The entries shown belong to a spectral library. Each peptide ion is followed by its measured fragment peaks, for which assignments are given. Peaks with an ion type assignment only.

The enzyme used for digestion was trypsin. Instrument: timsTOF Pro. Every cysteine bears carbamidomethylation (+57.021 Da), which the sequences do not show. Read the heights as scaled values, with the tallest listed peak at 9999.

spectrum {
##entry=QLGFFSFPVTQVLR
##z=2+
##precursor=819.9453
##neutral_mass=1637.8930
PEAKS
1) (812.4934, 9999) y7
2) (810.9360, 4213) parent-H2O++
3) (959.5567, 4187) y8
4) (1046.5901, 2859) y9
5) (593.3040, 1661) b5
6) (429.2095, 1369) b4-NH3
7) (387.2654, 1269) y3
8) (680.3251, 1102) b6
9) (616.3717, 1016) y5
10) (576.2773, 910) b5-NH3
11) (446.2333, 876) b4
12) (515.3198, 862) y4
13) (428.2210, 785) b4-H2O
14) (1397.7399, 627) y12
}
Match confidence: confident, 99%

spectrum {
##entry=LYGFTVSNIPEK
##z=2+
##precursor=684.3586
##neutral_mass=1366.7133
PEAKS
1) (373.2043, 9999) y3
2) (687.3593, 9613) y6
3) (1091.5615, 8315) y10
4) (887.4722, 7519) y8
5) (786.4258, 6103) y7
6) (334.1737, 4387) b3
7) (249.1581, 3488) a2
8) (600.3263, 3269) y5
9) (1034.5466, 2345) y9
10) (618.8061, 1704) y11-H2O++
11) (537.2817, 1499) y10-H2O++
12) (368.1581, 1047) internal YGF
13) (405.2106, 925) internal GFTV
14) (277.1520, 868) b2
15) (1074.5430, 749) y10-NH3
16) (882.4202, 561) b8
17) (1074.5638, 539) b10-H2O
18) (276.1516, 504) y2
}
Match confidence: confident, 99%

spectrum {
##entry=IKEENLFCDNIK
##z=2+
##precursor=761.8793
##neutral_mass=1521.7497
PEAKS
1) (796.3555, 9999) y6
2) (705.3323, 5941) y11++
3) (641.7854, 5290) y10++ isotope
4) (641.2831, 4845) y10++
5) (909.4427, 4331) y7
6) (1281.5675, 3937) y10
7) (1023.4725, 3305) y8
8) (614.3101, 3202) b5
9) (242.1839, 2551) b2
10) (632.2774, 2088) b10++
}
Match confidence: confident, 99%